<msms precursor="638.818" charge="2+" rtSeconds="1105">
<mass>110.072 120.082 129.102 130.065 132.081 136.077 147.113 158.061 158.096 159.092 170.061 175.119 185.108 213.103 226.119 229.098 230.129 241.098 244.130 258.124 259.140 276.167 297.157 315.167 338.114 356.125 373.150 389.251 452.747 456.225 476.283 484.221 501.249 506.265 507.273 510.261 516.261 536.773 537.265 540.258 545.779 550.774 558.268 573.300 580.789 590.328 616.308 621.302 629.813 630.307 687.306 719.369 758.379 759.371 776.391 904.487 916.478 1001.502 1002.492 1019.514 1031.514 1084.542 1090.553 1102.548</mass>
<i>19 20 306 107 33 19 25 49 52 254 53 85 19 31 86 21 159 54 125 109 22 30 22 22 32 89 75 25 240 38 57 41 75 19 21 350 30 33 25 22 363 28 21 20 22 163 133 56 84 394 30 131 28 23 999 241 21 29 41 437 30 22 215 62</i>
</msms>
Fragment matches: 175.119: y1; 276.167: y2; 389.251: y3; 476.283: y4; 590.328: y5; 719.369: y6; 776.391: y7; 904.487: y8; 452.747: y8++; 1019.514: y9; 510.261: y9++; 1090.553: y10; 545.779: y10++; 258.124: b2; 373.150: b3; 501.249: b4; 558.268: b5; 687.306: b6; 259.140: y2-NH3; 573.300: y5-NH3; 758.379: y7-H2O; 759.371: y7-NH3; 1001.502: y9-H2O; 1002.492: y9-NH3; 536.773: y10-H2O++; 537.265: y10-NH3++; 484.221: b4-NH3; 540.258: b5-H2O; 230.129: a2; 629.813: precursor-H2O++; 630.307: precursor-NH3++; 244.130: int DK; 315.167: int ADK; 159.092: immonium W
Top hit: WADKGENSLTR
Confidence in the match: 99%
Modifications: none
Explained intensity: 77%
Cleavages seen: 10 of 10
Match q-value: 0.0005
Taxon: Methanococcus maripaludis
Measured neutral mass: 1275.621 Da
Cleavage: one end was not made by the enzyme
Residues whose order the peaks leave open: none

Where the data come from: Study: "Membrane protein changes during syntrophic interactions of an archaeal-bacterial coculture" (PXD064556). Species in the dataset: Nitratidesulfovibrio vulgaris str. Hildenborough and Methanococcus maripaludis S2. Conditions of this sample: treatment: monoculture; material: whole cells; medium: CCMA medium, anaerobic, 37 °C; time: stationary phase. Protease: trypsin. Instrument: Orbitrap Exploris 480; fragmentation: HCD.